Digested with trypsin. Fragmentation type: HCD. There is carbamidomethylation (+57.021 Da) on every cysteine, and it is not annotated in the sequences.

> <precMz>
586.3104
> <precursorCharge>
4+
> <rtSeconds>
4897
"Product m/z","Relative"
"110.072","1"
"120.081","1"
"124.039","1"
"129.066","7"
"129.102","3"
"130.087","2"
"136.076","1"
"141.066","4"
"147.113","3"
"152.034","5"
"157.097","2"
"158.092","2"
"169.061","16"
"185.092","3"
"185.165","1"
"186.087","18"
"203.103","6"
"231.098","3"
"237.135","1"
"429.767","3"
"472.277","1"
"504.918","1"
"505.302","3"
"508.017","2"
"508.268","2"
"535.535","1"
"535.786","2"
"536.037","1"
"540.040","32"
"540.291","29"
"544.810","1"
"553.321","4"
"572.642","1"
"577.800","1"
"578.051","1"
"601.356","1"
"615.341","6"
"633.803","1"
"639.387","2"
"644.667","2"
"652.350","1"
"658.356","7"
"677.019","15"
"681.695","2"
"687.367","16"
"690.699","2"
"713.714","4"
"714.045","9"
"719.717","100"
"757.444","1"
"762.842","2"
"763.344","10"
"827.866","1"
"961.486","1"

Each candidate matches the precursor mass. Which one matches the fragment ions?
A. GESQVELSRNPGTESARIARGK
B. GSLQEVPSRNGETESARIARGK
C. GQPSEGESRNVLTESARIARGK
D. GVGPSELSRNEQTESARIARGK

GQPSEGESRNVLTESARIARGK, labeled C. In terms of matched b and y ions, the counts are 4 for A, 4 for B, 11 for C and 5 for D.

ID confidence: almost certain, 99%
Fragment annotation:
- 719.717: y20 3+
- 540.040: y20 4+
- 540.291: y20 4+ iso1
- 186.087: b2
- 687.367: y19 3+
- 169.061: b2-NH3
- 658.356: y18 3+
- 615.341: y17 3+
- 203.103: internal TE-CO
- 553.321: y15 3+
- 129.102: y1-H2O
- 429.767: y8 2+
- 147.113: y1
- 231.098: internal TE
- 185.092: internal PS
- 130.087: y1-NH3
- 157.097: internal PS-CO
- 158.092: a2
- 472.277: y13 3+
- 601.356: y11 2+
- 544.810: y10 2+